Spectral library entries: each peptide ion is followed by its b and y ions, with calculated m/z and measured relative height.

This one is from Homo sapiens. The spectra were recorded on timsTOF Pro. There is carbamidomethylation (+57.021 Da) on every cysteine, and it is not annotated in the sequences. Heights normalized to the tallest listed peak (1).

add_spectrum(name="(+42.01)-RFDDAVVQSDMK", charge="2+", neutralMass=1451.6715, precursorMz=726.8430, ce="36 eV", mz=[278.153, 393.180, 461.214, 480.212, 576.241, 608.271, 647.278, 707.339, 746.347, 806.408, 845.415, 877.445, 973.474, 992.472, 1060.506, 1107.499, 1175.533], intensity=[0.53, 0.55, 0.18, 0.53, 0.64, 0.45, 0.28, 0.55, 1.00, 0.28, 0.46, 0.18, 0.46, 0.40, 0.55, 0.16, 0.31], ann=["y_2", "y_3", "b_3", "y_4", "b_4", "y_5", "b_5", "y_6", "b_6", "y_7", "b_7", "y_8", "b_8", "y_9", "b_9", "y_10", "b_10"])

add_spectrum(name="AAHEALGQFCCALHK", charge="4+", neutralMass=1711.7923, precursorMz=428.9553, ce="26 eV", mz=[280.140, 284.172, 389.696, 394.681, 397.256, 409.183, 468.215, 468.293, 480.220, 543.245, 593.304, 628.324, 650.326, 788.354, 935.423], intensity=[0.75, 0.52, 0.65, 1.00, 0.42, 0.52, 0.17, 0.88, 0.47, 0.62, 0.36, 0.88, 0.47, 0.51, 0.45], ann=["b_3", "y_2", "b_8++", "y_6++", "y_3", "b_4", "y_7++", "y_4", "b_5", "b_10++", "b_6", "y_5", "b_7", "y_6", "y_7"])

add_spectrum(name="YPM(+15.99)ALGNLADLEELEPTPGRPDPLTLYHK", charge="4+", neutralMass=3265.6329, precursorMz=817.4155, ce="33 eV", mz=[408.159, 436.255, 447.235, 479.196, 542.295, 592.280, 649.301, 661.367, 697.383, 747.907, 763.344, 796.433, 860.954, 871.504, 876.428, 917.497, 947.466, 982.018, 1046.539, 1062.492, 1092.536, 1103.081, 1160.595, 1175.577, 1196.113, 1304.619, 1433.662], intensity=[0.13, 0.20, 0.06, 0.02, 0.02, 0.18, 0.13, 0.10, 0.27, 0.14, 0.15, 1.00, 0.31, 0.09, 0.13, 0.33, 0.08, 0.13, 0.09, 0.09, 0.11, 0.02, 0.14, 0.08, 0.12, 0.06, 0.13], ann=["b_3", "y_7++", "y_3", "b_4", "y_9++", "b_5", "b_6", "y_5", "y_12++", "y_13++", "b_7", "y_14++", "y_15++", "y_7", "b_8", "y_16++", "b_9", "y_17++", "y_18++", "b_10", "b_20++", "y_19++", "y_20++", "b_11", "y_21++", "b_12", "b_13"])

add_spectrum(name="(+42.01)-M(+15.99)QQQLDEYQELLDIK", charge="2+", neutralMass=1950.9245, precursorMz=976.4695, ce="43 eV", mz=[260.197, 318.112, 375.224, 446.170, 488.308, 574.229, 601.392, 687.313, 730.435, 802.340, 858.493, 931.383, 1021.556, 1150.599, 1222.505, 1265.626, 1378.710, 1506.769, 1577.715], intensity=[0.65, 0.41, 0.57, 0.68, 0.44, 1.00, 0.97, 0.62, 0.68, 0.54, 0.33, 0.34, 0.38, 0.17, 0.38, 0.46, 0.11, 0.44, 0.24], ann=["y_2", "b_2", "y_3", "b_3", "y_4", "b_4", "y_5", "b_5", "y_6", "b_6", "y_7", "b_7", "y_8", "y_9", "b_9", "y_10", "y_11", "y_12", "b_12"])

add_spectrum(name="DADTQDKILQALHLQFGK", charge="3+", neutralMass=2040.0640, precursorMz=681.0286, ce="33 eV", mz=[240.134, 302.098, 351.203, 365.206, 403.146, 421.748, 479.261, 521.296, 531.205, 564.780, 577.838, 592.345, 600.299, 634.380, 646.232, 698.427, 725.370, 729.404, 755.941, 774.326, 781.912, 819.970, 842.488, 845.942, 870.494, 887.411, 913.525, 919.476, 928.007, 947.987, 963.526, 1000.495, 1041.584, 1154.668, 1199.590, 1312.674], intensity=[0.44, 0.48, 0.65, 0.73, 0.78, 0.44, 0.78, 0.73, 0.54, 0.58, 0.45, 0.66, 0.54, 0.42, 0.62, 0.69, 0.73, 0.67, 0.43, 0.19, 0.38, 0.46, 0.35, 0.36, 0.73, 1.00, 0.76, 0.42, 0.35, 0.49, 0.20, 0.27, 0.44, 0.34, 0.32, 0.29], ann=["y_4++", "b_3", "y_3", "y_6++", "b_4", "y_7++", "y_4", "y_9++", "b_5", "b_10++", "y_10++", "y_5", "b_11++", "y_11++", "b_6", "y_12++", "b_13++", "y_6", "y_13++", "b_7", "b_14++", "y_14++", "y_7", "b_15++", "y_15++", "b_8", "y_8", "b_16++", "y_16++", "b_17++", "y_17++", "b_9", "y_9", "y_10", "b_11", "b_12"])

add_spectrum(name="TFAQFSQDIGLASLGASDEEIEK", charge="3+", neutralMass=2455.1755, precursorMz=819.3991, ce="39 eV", mz=[249.123, 320.160, 448.219, 518.282, 545.767, 589.283, 595.287, 647.325, 682.320, 762.352, 810.378, 849.384, 920.421, 925.405, 977.442, 1038.489, 1090.526, 1095.510, 1177.558, 1208.595, 1248.595, 1366.664], intensity=[0.21, 0.46, 0.67, 1.00, 0.74, 0.61, 0.08, 0.55, 0.11, 0.20, 0.49, 0.52, 0.20, 0.50, 0.89, 0.08, 0.21, 0.49, 0.32, 0.44, 0.40, 0.14], ann=["b_2", "b_3", "b_4", "y_4", "y_10++", "y_11++", "b_5", "y_5", "b_6", "y_6", "b_7", "y_7", "y_8", "b_8", "y_9", "b_9", "y_10", "b_10", "y_11", "b_11", "y_12", "b_13"])

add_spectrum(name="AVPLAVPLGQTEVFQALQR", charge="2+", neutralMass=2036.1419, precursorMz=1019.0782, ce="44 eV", mz=[268.166, 303.178, 381.250, 416.262, 452.287, 487.299, 551.355, 615.357, 648.408, 761.492, 762.426, 818.513, 861.494, 946.572, 990.537, 1091.584, 1176.662, 1219.643, 1275.731, 1276.664, 1422.799, 1486.801, 1585.870, 1656.907], intensity=[0.09, 0.08, 0.26, 0.07, 1.00, 0.06, 0.99, 0.08, 0.06, 0.05, 0.05, 0.10, 0.06, 0.06, 0.04, 0.04, 0.02, 0.05, 0.04, 0.11, 0.04, 0.15, 0.04, 0.06], ann=["b_3", "y_2", "b_4", "y_3", "b_5", "y_4", "b_6", "y_5", "b_7", "b_8", "y_6", "b_9", "y_7", "b_10", "y_8", "y_9", "b_12", "y_10", "b_13", "y_11", "b_14", "y_13", "y_14", "y_15"])

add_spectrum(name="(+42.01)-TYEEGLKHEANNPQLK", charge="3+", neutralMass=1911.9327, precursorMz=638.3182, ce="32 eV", mz=[307.129, 436.171, 485.308, 525.770, 565.262, 589.817, 599.351, 674.870, 713.394, 714.823, 739.392, 784.431, 803.913, 885.444, 913.474, 1050.533], intensity=[0.59, 0.23, 0.73, 0.76, 0.35, 0.16, 0.51, 0.28, 0.25, 0.58, 1.00, 0.20, 0.88, 0.61, 0.38, 0.33], ann=["b_2", "b_3", "y_4", "y_9++", "b_9++", "y_10++", "y_5", "y_12++", "y_6", "b_12++", "y_13++", "y_7", "y_14++", "y_15++", "y_8", "y_9"])

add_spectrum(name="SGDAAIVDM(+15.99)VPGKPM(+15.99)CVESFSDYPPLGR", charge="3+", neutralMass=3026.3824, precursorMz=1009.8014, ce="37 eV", mz=[232.140, 331.125, 402.162, 442.277, 515.246, 539.330, 614.314, 702.393, 729.341, 817.420, 876.377, 880.904, 885.895, 904.452, 945.426, 949.942, 975.445, 978.453, 988.942, 1026.979, 1051.521, 1072.498, 1076.514, 1138.553, 1150.031, 1163.505, 1207.545, 1245.037, 1257.079, 1257.614, 1267.595, 1293.563, 1313.621, 1398.632, 1427.143], intensity=[0.31, 0.45, 0.52, 0.29, 0.73, 0.45, 1.00, 0.83, 0.60, 0.29, 0.50, 0.39, 0.34, 0.38, 0.17, 0.16, 0.61, 0.31, 0.44, 0.78, 0.44, 0.45, 0.16, 0.16, 0.33, 0.56, 0.44, 0.28, 0.31, 0.16, 0.08, 0.40, 0.15, 0.37, 0.22], ann=["y_2", "b_4", "b_5", "y_4", "b_6", "y_5", "b_7", "y_6", "b_8", "y_7", "b_9", "b_17++", "y_15++", "y_8", "b_18++", "y_16++", "b_10", "y_17++", "b_19++", "y_18++", "y_9", "b_11", "y_19++", "y_10", "y_20++", "b_22++", "y_21++", "b_23++", "y_22++", "b_13", "y_11", "b_24++", "y_23++", "b_26++", "b_27++"])

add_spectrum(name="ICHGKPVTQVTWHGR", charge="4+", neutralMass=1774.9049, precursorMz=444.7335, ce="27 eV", mz=[347.179, 369.199, 411.181, 442.230, 492.754, 511.266, 555.279, 596.297, 654.862, 656.326, 755.395, 883.453, 984.501, 1083.569, 1180.622], intensity=[0.37, 0.34, 0.28, 0.64, 0.22, 0.25, 0.37, 0.44, 0.32, 1.00, 0.59, 0.25, 0.43, 0.17, 0.11], ann=["b_6++", "y_3", "b_3", "y_7++", "y_8++", "b_9++", "y_4", "b_5", "y_11++", "y_5", "y_6", "y_7", "y_8", "y_9", "y_10"])

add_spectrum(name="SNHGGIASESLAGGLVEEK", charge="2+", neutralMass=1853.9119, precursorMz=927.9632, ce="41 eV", mz=[453.184, 566.268, 637.305, 674.372, 731.393, 802.430, 940.412, 1002.547, 1289.658], intensity=[0.78, 0.72, 0.43, 0.90, 0.72, 0.48, 1.00, 0.81, 0.22], ann=["b_5", "b_6", "b_7", "y_6", "y_7", "y_8", "b_10", "y_10", "y_13"])

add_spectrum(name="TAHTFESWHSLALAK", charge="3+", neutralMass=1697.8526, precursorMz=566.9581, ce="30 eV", mz=[218.150, 310.151, 331.234, 370.227, 402.271, 411.199, 463.266, 506.782, 515.355, 549.244, 558.267, 592.760, 602.387, 644.838, 649.302, 684.820, 687.310, 695.362, 739.446, 741.362, 774.342, 1012.557, 1141.600], intensity=[0.80, 0.85, 0.62, 0.87, 0.48, 0.69, 1.00, 0.52, 0.35, 0.52, 0.20, 0.57, 0.93, 0.87, 0.36, 0.46, 0.63, 0.78, 0.44, 0.31, 0.65, 0.22, 0.23], ann=["y_2", "b_3", "y_3", "y_7++", "y_4", "b_4", "y_8++", "y_9++", "y_5", "b_9++", "b_5", "b_10++", "y_6", "y_11++", "b_11++", "b_12++", "b_6", "y_12++", "y_7", "b_13++", "b_7", "y_9", "y_10"])

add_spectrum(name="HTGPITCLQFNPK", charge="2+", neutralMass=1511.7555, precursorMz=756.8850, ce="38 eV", mz=[239.114, 244.166, 296.135, 358.208, 505.277, 506.272, 607.320, 633.336, 746.420, 767.350, 880.435, 906.450, 1007.498, 1008.493, 1120.582, 1155.562, 1217.635, 1269.604, 1274.656, 1375.704], intensity=[0.79, 0.60, 0.39, 0.93, 0.49, 0.62, 0.85, 1.00, 0.53, 0.70, 0.25, 0.34, 0.45, 0.69, 0.22, 0.20, 0.38, 0.45, 0.48, 0.31], ann=["b_2", "y_2", "b_3", "y_3", "y_4", "b_5", "b_6", "y_5", "y_6", "b_7", "b_8", "y_7", "y_8", "b_9", "y_9", "b_10", "y_10", "b_11", "y_11", "y_12"])

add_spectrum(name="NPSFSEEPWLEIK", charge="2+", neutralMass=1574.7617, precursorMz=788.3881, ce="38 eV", mz=[212.103, 260.197, 299.135, 389.239, 446.203, 502.324, 533.235, 662.278, 688.403, 785.456, 791.321, 914.498, 1043.541, 1074.453, 1130.573, 1277.641, 1316.579, 1364.673], intensity=[0.58, 0.56, 0.42, 0.37, 0.23, 0.50, 0.28, 0.48, 0.62, 1.00, 0.41, 0.38, 0.50, 0.31, 0.35, 0.51, 0.21, 0.53], ann=["b_2", "y_2", "b_3", "y_3", "b_4", "y_4", "b_5", "b_6", "y_5", "y_6", "b_7", "y_7", "y_8", "b_9", "y_9", "y_10", "b_11", "y_11"])